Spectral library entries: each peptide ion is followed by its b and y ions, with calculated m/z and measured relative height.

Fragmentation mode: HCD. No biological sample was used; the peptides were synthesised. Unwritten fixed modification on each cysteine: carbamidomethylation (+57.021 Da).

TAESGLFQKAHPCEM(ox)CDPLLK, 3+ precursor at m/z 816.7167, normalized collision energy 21
147.113 14 y1
173.092 13 b2
260.197 6 y2
302.135 7 b3
470.334 72 y4
559.272 6 b6
585.799 8 b11(2+)
634.325 6 b12(2+)
639.780 68 y10(2+)
706.341 5 b7
714.340 6 b13(2+)
743.828 8 y12(2+)
778.862 12 b14(2+)
807.875 65 y13(2+)
871.905 7 y14(2+)
945.439 17 y15(2+)
989.908 100 b17(2+)
1001.981 7 y16(2+)
1030.492 16 y17(2+)
1074.008 23 y18(2+)
1094.977 10 b19(2+)
1138.529 14 y19(2+)
1151.519 14 b20(2+)
1170.590 18 b11

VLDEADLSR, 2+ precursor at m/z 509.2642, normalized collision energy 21
175.119 3 y1
213.160 39 b2
262.151 3 y2
328.187 8 b3
375.235 2 y3
403.188 2 y7(2+)
457.229 3 b4
459.730 9 y8(2+)
490.262 8 y4
528.266 1 b5
561.299 13 y5
643.293 1 b6
690.342 11 y6
805.369 100 y7
918.453 13 y8

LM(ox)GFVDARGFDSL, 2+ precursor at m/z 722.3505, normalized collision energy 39
132.102 14 y1
219.134 16 y2
261.127 59 b2
318.148 40 b3
334.161 2 y3
465.217 3 b4
481.229 1 y4
482.239 2 b9(2+)
538.251 1 y5
694.352 8 y6
765.389 100 y7
880.416 39 y8
906.450 1 b8
979.484 31 y9
1126.553 13 y10
1183.574 70 y11
1225.567 1 b11
1330.610 1 y12

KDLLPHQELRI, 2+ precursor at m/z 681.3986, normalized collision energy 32
132.102 16 y1
244.129 41 b2
288.203 9 y2
357.213 31 b3
398.227 4 y6(2+)
401.287 13 y3
446.754 21 y7(2+)
470.297 36 b4
481.259 3 b8(2+)
503.296 4 y8(2+)
617.351 4 y10(2+)
658.388 9 y5
795.447 4 y6
892.500 100 y7
1005.584 6 y8
1118.668 3 y9

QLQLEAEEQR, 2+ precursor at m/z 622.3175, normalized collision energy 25
175.119 8 y1
242.150 35 b2
303.178 12 y2
370.208 23 b3
432.220 22 y3
437.717 3 y7(2+)
483.293 9 b4
501.746 11 y8(2+)
558.288 4 y9(2+)
561.263 38 y4
612.335 6 b5
632.300 100 y5
683.372 3 b6
761.342 99 y6
812.415 1 b7
874.427 86 y7
1002.485 79 y8
1115.569 4 y9

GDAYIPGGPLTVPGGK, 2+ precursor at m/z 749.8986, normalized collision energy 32
147.113 1 y1
173.056 2 b2
204.134 3 y2
244.093 54 b3
261.156 4 y3
358.208 57 y4
384.734 1 y8(2+)
407.156 48 b4
413.245 1 y9(2+)
457.277 10 y5
490.282 28 y11(2+)
520.240 10 b5
546.824 4 y12(2+)
558.325 7 y6
617.293 1 b6
671.409 1 y7
731.336 1 b8
768.461 5 y8
825.483 5 y9
882.504 8 y10
979.557 100 y11
1092.641 4 y12
1141.589 1 b12
1255.704 1 y13

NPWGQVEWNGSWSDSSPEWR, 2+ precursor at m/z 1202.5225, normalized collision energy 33
175.119 24 y1
212.103 7 b2
361.198 53 y2
398.182 69 b3
455.204 22 b4
583.262 36 b5
587.294 71 y4
674.326 32 y5
682.331 33 b6
761.358 100 y6
811.373 18 b7
876.385 24 y7
963.417 46 y8
1145.501 7 y19(2+)
1149.496 37 y9
1236.528 22 y10
1293.549 64 y11
1407.592 38 y12
1593.672 33 y13
1722.714 10 y14

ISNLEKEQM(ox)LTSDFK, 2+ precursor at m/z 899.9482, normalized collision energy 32
147.113 33 y1
201.123 13 b2
294.181 100 y2
315.166 46 b3
409.208 14 y3
428.250 17 b4
496.240 34 y4
545.266 2 b9(2+)
557.293 13 b5
597.288 32 y5
621.805 11 y10(2+)
685.388 3 b6
686.327 6 y11(2+)
710.372 19 y6
742.869 10 y12(2+)
753.361 3 b13(2+)
799.890 20 y13(2+)
814.430 19 b7
843.406 28 y14(2+)
857.407 14 y7
942.489 10 b8
985.466 15 y8
1089.525 9 b9
1114.509 34 y9
1202.609 6 b10
1242.604 23 y10
1371.646 21 y11
1505.715 11 b13